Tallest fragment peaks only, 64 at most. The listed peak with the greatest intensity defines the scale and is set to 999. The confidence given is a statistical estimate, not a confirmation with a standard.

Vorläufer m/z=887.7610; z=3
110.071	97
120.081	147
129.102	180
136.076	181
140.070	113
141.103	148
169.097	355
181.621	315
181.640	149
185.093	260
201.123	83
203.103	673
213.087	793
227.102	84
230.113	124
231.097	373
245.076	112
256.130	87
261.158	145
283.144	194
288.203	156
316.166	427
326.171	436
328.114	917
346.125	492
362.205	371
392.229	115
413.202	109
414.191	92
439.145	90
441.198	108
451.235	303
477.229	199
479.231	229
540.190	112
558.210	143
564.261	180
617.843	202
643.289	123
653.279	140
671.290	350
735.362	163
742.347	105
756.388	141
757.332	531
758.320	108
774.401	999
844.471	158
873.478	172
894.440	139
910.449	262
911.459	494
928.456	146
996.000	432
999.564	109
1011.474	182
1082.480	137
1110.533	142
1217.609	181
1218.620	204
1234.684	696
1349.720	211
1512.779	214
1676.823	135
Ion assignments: 261.158 is y2 | 362.205 is y3 | 477.229 is y4 | 564.261 is y5 | 774.401 is y7 | 911.459 is y8 | 1234.684 is y11 | 617.843 is y11^2+ | 1349.720 is y12 | 1512.779 is y13 | 996.000 is y17^2+ | 231.097 is b2 | 346.125 is b3 | 558.210 is b5 | 671.290 is b6 | 129.102 is y1-H2O | 230.113 is y4-H2O^2+ | 756.388 is y7-H2O | 894.440 is y8-NH3 | 213.087 is b2-H2O | 328.114 is b3-H2O | 540.190 is b5-H2O | 653.279 is b6-H2O | 203.103 is a2 | 141.103 is int PA-CO | 169.097 is int PA | 201.123 is int IS | 245.076 is int ED | 316.166 is int PAF | 326.171 is int PDL | 413.202 is int PISN[Deamidated] | 441.198 is int DPDL | 479.231 is int PAFY | 110.071 is immonium H | 120.081 is immonium F | 136.076 is immonium Y
Best hit: TEDPDLPAFYYDPLIHPISN[Deamidated]TNK (98%)
Elemental formula: C122H177N27O40; Calculated mass: 2660.2646 Da; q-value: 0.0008

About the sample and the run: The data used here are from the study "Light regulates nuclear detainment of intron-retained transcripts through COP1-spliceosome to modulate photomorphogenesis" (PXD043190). Source organism: Arabidopsis thaliana. Experimental condition: genotype: DCS3 overexpression (HA tag); treatment: immunoprecipitation bait DCS3 (HA tag). Cleavage enzyme: trypsin. Recorded with HCD fragmentation (instrument: Orbitrap Fusion).